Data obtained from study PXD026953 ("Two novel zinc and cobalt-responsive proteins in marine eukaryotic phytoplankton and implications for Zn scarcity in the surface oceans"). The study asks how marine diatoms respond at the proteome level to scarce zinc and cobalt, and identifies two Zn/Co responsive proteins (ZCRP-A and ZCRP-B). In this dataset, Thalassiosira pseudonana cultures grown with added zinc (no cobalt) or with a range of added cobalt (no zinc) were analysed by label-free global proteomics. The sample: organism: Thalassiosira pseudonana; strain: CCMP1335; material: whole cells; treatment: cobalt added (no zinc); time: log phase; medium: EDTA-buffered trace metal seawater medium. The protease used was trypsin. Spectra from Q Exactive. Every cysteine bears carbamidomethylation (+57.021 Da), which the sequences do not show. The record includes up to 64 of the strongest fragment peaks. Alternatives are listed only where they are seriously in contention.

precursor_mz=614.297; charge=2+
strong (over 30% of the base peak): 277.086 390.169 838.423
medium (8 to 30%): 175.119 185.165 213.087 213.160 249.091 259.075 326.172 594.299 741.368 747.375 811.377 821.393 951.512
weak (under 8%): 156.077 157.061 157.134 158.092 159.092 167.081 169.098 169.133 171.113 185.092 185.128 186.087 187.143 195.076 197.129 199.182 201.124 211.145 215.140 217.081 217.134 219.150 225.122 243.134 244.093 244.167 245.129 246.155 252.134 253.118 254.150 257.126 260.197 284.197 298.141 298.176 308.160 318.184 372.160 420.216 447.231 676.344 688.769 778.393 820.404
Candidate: M(ox)ELPFFSNAR 99%
Modified residues: oxidation on M1 | Formula: C55H82N14O16S | Monoisotopic mass: 1226.5754 Da | Matched intensity: 71% | Cleavages seen: 7 of 9 | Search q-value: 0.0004 | From protein: AAA+ ATPase domain-containing protein (THAPSDRAFT_270323, B8C163) | Observed mass: 1226.579 Da
Annotation: y1-NH3 (158.092); y1 (175.119); internal NA (186.087); internal LP (211.145); b2-CH4SO (213.087); internal EL-CO (215.140); internal PF-CO (217.134); internal EL-H2O (225.122); internal EL (243.134); internal PF (245.129); y2 (246.155); a2 (249.091); b2-H2O (259.075); b2 (277.086); b3-CH4SO (326.172); b3-H2O (372.160); b3 (390.169); y4 (447.231); y5 (594.299); y6 (741.368); y7-H2O (820.404); y7-NH3 (821.393); y7 (838.423); y8 (951.512)